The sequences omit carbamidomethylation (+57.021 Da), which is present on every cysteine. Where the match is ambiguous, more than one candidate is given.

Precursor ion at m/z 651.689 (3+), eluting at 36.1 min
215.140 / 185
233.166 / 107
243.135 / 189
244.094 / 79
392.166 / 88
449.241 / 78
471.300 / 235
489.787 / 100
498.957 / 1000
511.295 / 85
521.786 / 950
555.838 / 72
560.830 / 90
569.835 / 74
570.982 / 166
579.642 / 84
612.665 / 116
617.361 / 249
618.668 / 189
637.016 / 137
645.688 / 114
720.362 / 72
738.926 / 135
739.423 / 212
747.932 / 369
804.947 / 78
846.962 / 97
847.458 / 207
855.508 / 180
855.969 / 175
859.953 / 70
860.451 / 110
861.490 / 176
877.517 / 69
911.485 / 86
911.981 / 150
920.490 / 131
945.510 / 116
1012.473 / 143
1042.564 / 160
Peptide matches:
* IETDPANRDRRTPITVV 90%
Molecular formula: C82H141N27O28
Theoretical neutral mass: 1952.0439 Da
Share of listed intensity explained: 39%
Cleavages seen: 4 of 16
Peak labels: 215.14: a2 | 243.14: b2 | 471.30: y8^2 | 570.98: y15^3 | 645.69: prec-18^3 | 738.93: y13-18^2 | 739.42: y13-17^2 | 747.93: y13^2 | 846.96: y15-18^2 | 847.46: y15-17^2 | 855.97: y15^2 | 859.95: b15-18^2 | 860.45: b15-17^2 | 911.49: y16-18^2 | 911.98: y16-17^2 | 920.49: y16^2 | 1012.47: b9

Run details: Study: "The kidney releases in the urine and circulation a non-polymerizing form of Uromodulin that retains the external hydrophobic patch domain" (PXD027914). The sample was obtained from Homo sapiens. The sample: method: Orbitrap Fusion Lumos, chymotrypsin digest, EThcD. enzyme=chymotrypsin. How were the ions fragmented? By HCD.